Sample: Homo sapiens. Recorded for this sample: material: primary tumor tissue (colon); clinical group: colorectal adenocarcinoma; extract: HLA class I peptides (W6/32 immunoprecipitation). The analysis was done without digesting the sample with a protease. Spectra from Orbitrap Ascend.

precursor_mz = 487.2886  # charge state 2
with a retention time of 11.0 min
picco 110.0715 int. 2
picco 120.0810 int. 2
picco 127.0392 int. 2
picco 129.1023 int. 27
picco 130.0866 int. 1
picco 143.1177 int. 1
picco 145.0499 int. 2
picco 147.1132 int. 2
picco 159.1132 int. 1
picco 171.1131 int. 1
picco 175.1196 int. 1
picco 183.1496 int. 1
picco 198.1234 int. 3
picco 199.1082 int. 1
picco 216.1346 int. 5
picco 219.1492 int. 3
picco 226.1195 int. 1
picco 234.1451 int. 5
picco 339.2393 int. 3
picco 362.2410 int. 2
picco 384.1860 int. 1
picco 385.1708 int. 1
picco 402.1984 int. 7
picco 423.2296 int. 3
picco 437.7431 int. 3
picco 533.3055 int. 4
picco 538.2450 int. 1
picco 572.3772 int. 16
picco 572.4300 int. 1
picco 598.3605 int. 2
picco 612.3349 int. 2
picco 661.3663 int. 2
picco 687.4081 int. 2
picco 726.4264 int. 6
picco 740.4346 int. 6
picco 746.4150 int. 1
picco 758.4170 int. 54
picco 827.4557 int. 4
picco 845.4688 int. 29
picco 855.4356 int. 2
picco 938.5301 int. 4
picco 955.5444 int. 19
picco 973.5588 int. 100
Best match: KSADPLKSK
ID confidence: 0.99
Modifications: none | Elemental formula: C42H76N12O14 | Monoisotopic mass: 972.5604 Da | Mass error: +2.3 ppm | Share of listed intensity explained: 35% | Bond coverage: 7 of 8 | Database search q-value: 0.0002 | Protein match: Calpain-7 (CAPN7, Q9Y6W3) | Protein positions: 74-82 | Species: Homo sapiens | Neutral mass: 972.563 Da | Residues whose order the peaks leave open: P5-L6
What each peak is: 845.47 (y8), 129.10 (y1-H2O), 572.38 (y5), 402.20 (b4), 740.43 (b7), 216.13 (b2), 234.15 (y2), 827.46 (b8), 198.12 (b2-H2O), 339.24 (internal PLK), 612.33 (b6), 147.11 (y1), 362.24 (y3), 687.41 (y6), 130.09 (y1-NH3), 199.11 (b2-NH3), 384.19 (b4-H2O), 385.17 (b4-NH3)